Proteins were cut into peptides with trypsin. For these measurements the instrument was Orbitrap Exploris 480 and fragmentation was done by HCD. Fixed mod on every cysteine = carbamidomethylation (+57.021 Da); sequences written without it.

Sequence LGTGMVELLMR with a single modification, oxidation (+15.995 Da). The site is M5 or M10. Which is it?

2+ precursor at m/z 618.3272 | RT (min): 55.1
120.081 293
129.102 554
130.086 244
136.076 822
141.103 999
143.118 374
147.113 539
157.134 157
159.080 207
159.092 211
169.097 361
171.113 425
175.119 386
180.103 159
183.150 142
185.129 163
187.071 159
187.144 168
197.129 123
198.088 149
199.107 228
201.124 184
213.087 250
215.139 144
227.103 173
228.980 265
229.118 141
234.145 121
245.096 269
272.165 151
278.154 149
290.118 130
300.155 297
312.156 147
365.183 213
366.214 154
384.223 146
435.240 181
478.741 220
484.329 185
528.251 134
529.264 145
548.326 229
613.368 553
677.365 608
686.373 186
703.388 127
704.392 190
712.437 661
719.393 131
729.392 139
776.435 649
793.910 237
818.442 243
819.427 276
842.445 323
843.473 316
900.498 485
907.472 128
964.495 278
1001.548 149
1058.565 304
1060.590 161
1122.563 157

y4 at 548.326, y5 at 677.365 and y6 at 776.435: consistent with M10, not with M5. The site is M10, that is, LGTGMVELLM(+15.99)R.

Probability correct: 0.99
Annotation: 143.12 is a2, 171.11 is b2, 175.12 is y1, 272.17 is b3, 290.12 is internal TGM, 435.24 is y3, 484.33 is y4-CH4SO, 548.33 is y4, 613.37 is y5-CH4SO, 677.37 is y5, 712.44 is y6-CH4SO, 776.44 is y6, 843.47 is y7-CH4SO, 900.50 is y8-CH4SO, 907.47 is y7, 964.50 is y8, 1001.55 is y9-CH4SO, 1058.57 is y10-CH4SO, 1122.56 is y10